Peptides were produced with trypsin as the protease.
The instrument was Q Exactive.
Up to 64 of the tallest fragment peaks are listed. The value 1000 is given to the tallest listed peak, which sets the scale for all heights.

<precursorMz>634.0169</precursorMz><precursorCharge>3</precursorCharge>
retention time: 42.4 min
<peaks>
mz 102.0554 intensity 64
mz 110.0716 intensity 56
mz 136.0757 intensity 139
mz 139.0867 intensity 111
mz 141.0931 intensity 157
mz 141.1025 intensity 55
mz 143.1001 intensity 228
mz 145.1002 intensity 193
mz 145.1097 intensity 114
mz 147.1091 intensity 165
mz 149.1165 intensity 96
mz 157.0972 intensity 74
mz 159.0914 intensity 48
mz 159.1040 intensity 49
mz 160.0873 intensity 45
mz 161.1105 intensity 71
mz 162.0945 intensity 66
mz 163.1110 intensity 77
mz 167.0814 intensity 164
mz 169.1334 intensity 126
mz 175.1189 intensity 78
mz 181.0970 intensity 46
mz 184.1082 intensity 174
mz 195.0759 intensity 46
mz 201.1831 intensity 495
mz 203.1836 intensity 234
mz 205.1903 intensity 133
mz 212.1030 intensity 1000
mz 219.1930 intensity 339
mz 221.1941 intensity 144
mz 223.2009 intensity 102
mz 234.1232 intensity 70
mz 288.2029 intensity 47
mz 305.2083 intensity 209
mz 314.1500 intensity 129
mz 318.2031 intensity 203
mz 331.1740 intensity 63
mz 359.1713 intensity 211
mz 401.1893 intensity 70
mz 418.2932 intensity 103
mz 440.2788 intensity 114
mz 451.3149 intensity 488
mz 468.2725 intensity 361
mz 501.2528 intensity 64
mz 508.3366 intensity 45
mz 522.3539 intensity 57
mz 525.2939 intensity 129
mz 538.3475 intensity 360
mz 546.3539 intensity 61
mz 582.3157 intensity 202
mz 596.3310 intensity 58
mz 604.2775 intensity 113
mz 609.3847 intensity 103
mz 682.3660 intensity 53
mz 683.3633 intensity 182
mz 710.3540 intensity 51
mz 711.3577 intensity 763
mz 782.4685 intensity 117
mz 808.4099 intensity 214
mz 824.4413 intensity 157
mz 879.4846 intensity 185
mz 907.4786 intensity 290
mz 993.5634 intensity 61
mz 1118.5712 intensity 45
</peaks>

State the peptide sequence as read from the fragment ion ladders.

Neutral precursor mass: 1899.029 Da, from m/z 634.0169 at charge 3+.

y ladder from the C-terminus, baseline water + proton = 19.018:
y1 451.3149: +432.2971 = K(+304.21)
y2 538.3475: +87.0326 = S
y4 782.4685: +244.1210 = a gap, perhaps F + P, or L/I + M
y6 993.5634: +211.0949 = a gap, perhaps N + P
MH+ exceeds the last y ion by 906.47, corresponding to an unresolved gap

Here is the b series, read from the N-terminus and starting from a proton (1.007):
b1 468.2725: +467.2652 = Y with the terminal +304.21
b2 525.2939: +57.0214 = G
b3 582.3157: +57.0218 = G
b4 711.3577: +129.0420 = maybe E
b5 808.4099: +97.0522 = P
b6 907.4786: +99.0687 = V
b8 1118.5712: +211.0926 = a gap, perhaps N + P

That gives (+304.21)-YGG[129.0420]PV[211.0926][244.1210]SK(+304.21); these steps do not settle the rest.

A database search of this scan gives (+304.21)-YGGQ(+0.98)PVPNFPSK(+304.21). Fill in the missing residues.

129.0420 = Q(+0.98) (calculated 129.043)
211.0926 = PN (calculated 211.096)
244.1210 = FP (calculated 244.121)
The whole peptide comes to 1899.035 Da, against 1899.029 measured.

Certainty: 99%
Fragment ions: 136.0757 -> Imm-Y, 305.2083 -> tag ion, 318.2031 -> y3++, 359.1713 -> internal PNF, 440.2788 -> a1+, 451.3149 -> y1+, 468.2725 -> b1+, 525.2939 -> b2+, 538.3475 -> y2+, 582.3157 -> b3+, 683.3633 -> a4+, 711.3577 -> b4+, 782.4685 -> y4+, 808.4099 -> b5+, 879.4846 -> y5-NH3+, 907.4786 -> b6+, 993.5634 -> y6+, 1118.5712 -> b8+